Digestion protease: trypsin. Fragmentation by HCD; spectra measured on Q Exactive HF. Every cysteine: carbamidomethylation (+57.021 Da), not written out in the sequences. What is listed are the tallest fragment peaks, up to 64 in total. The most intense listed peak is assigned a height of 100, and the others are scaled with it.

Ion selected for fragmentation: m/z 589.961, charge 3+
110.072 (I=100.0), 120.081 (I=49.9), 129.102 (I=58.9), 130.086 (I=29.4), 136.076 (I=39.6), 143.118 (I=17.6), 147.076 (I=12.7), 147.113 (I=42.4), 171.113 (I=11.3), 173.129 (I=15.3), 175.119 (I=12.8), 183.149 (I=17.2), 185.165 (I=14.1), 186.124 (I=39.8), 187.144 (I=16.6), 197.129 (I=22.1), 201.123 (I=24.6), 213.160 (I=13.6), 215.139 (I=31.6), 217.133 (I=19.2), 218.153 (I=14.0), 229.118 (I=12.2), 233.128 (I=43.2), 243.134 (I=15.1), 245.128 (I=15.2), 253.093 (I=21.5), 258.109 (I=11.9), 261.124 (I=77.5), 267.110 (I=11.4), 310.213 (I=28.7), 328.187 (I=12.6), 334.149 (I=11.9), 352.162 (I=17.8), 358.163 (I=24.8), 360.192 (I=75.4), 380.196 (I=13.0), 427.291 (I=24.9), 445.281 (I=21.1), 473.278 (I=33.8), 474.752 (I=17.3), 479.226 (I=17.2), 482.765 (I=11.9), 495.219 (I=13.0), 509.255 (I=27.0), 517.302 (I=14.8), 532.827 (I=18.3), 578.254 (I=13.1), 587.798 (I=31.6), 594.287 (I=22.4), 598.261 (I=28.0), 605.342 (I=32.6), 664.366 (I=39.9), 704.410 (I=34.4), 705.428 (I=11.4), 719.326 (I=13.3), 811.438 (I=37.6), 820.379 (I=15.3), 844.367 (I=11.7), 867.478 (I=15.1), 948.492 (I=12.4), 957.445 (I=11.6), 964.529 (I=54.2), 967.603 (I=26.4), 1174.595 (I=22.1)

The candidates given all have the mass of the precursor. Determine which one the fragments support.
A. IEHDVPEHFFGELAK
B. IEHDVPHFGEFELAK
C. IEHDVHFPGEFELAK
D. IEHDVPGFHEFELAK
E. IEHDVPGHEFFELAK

Select A (IEHDVPEHFFGELAK).

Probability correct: 99%
Peaks accounted for: 147.113 -> y1+, 218.153 -> y2+, 517.302 -> y5+, 664.366 -> y6+, 811.438 -> y7+, 948.492 -> y8+, 474.752 -> y8++, 1174.595 -> y10+, 587.798 -> y10++, 509.255 -> y13+++, 243.134 -> b2+, 380.196 -> b3+, 495.219 -> b4+, 594.287 -> b5+, 820.379 -> b7+, 957.445 -> b8+, 479.226 -> b8++, 719.326 -> b12++, 129.102 -> y1-H2O+, 130.086 -> y1-NH3+, 201.123 -> y2-NH3+, 215.139 -> a2+, 352.162 -> internal HDV, 110.072 -> imm. H, 120.081 -> imm. F